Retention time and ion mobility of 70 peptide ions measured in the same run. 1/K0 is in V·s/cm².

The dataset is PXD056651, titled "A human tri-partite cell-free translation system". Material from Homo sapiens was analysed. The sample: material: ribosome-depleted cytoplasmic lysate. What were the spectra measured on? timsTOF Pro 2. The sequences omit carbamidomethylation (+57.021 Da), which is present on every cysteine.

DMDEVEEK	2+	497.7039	18.7	0.818
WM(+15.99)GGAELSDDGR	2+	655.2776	35.0	0.915
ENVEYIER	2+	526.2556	30.5	0.844
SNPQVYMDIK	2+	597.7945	50.8	0.892
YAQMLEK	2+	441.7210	25.7	0.776
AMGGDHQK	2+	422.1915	0.5	0.750
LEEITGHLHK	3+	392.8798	24.0	0.697
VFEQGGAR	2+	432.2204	14.0	0.765
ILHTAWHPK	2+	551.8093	21.2	0.902
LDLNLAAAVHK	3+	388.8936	62.7	0.724
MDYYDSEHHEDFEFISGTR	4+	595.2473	64.0	0.893
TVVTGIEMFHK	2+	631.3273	58.5	0.957
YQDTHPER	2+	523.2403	8.9	0.834
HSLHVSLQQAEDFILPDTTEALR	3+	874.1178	90.0	0.984
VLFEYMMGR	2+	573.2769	79.3	0.872
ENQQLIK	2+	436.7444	19.3	0.810
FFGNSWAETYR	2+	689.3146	68.2	0.967
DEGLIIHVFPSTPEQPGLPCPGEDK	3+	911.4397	93.9	0.982
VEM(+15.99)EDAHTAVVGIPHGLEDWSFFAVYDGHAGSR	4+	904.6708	96.0	1.120
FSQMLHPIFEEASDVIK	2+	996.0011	89.4	1.199
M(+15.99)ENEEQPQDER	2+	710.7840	10.0	0.939
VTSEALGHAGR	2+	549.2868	14.0	0.860
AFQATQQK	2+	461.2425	11.6	0.791
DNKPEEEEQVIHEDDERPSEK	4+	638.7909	26.2	0.880
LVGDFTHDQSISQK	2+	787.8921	40.6	1.023
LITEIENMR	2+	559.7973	56.9	0.899
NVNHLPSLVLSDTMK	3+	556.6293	70.8	0.821
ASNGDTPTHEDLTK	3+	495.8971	15.3	0.781
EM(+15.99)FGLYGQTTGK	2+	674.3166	48.6	0.959
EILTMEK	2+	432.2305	37.2	0.784
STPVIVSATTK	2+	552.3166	38.4	0.870
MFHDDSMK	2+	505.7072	18.0	0.831
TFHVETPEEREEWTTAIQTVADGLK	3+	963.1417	91.0	1.046
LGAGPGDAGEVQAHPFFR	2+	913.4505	60.1	1.117
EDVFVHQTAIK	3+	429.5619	39.9	0.778
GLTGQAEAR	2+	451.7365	13.3	0.782
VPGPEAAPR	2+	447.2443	20.9	0.768
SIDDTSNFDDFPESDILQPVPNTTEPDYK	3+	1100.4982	97.6	1.063
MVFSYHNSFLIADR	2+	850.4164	75.7	1.107
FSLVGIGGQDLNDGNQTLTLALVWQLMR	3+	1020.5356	105.9	1.186
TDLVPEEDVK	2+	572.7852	44.6	0.872
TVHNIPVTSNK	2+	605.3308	18.7	0.896
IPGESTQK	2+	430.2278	11.2	0.757
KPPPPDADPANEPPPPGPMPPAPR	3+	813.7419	51.9	0.902
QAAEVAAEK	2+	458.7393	11.0	0.801
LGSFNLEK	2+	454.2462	47.1	0.805
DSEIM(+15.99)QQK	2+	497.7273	10.0	0.806
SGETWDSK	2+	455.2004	14.9	0.762
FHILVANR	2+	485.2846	43.0	0.828
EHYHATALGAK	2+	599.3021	12.1	0.891
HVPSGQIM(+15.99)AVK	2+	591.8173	20.9	0.917
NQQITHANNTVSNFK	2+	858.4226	25.5	1.057
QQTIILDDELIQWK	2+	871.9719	95.2	1.095
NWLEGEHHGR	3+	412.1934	17.0	0.717
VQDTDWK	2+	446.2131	19.4	0.755
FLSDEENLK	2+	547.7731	40.4	0.863
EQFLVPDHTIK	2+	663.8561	52.3	0.984
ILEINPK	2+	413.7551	35.2	0.755
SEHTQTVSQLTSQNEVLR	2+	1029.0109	45.6	1.158
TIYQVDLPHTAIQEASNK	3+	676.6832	65.0	0.878
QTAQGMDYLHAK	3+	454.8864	31.6	0.772
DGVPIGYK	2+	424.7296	40.1	0.754
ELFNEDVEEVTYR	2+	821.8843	70.6	1.052
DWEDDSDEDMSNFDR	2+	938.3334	60.8	1.066
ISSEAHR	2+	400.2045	6.6	0.739
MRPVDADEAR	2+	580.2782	15.5	0.889
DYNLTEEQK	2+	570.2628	28.3	0.879
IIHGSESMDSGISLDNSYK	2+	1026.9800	52.7	1.144
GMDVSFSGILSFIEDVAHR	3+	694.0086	105.6	0.930
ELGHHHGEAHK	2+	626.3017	0.1	0.909